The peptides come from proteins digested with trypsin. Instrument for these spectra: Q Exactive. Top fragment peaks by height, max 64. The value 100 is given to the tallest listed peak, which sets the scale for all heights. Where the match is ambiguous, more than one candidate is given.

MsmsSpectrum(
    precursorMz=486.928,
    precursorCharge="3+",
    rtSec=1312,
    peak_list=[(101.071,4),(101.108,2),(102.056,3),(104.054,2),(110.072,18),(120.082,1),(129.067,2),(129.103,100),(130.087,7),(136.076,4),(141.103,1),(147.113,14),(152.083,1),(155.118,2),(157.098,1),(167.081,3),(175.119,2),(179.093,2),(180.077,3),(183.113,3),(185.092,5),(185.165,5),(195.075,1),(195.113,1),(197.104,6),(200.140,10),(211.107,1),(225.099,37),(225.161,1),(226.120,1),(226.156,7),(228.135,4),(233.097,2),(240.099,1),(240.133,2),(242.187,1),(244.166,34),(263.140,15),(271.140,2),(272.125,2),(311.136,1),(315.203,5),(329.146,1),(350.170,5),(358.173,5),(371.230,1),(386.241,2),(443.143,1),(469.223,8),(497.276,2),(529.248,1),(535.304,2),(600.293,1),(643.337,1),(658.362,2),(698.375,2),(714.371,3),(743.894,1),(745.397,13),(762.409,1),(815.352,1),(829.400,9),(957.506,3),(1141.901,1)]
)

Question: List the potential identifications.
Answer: LKEMKDAEQAAPK
Reliability: almost certain

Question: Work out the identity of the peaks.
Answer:
ion	m/z
y1	147.11
y2	244.17
y3	315.20
y4	386.24
y6	643.34
y8	829.40
y9	957.51
b2	242.19
b3	371.23
b6	745.40
y1-H2O	129.10
y1-NH3	130.09
y2-H2O	226.16
y5-NH3	497.28
y11-H2O++	600.29
b2-NH3	225.16
int AAP	240.13
int QAA	271.14
int AEQ-H2O	311.14
int AEQ	329.15
imm. Q	101.07
imm. K	101.11
imm. E	102.06
imm. M	104.05

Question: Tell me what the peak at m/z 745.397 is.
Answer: The identity of the m/z 745.397 peak is b6: the first 6 residues (LKEMKD), charge 1+.

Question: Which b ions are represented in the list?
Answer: b2, b3 and b6.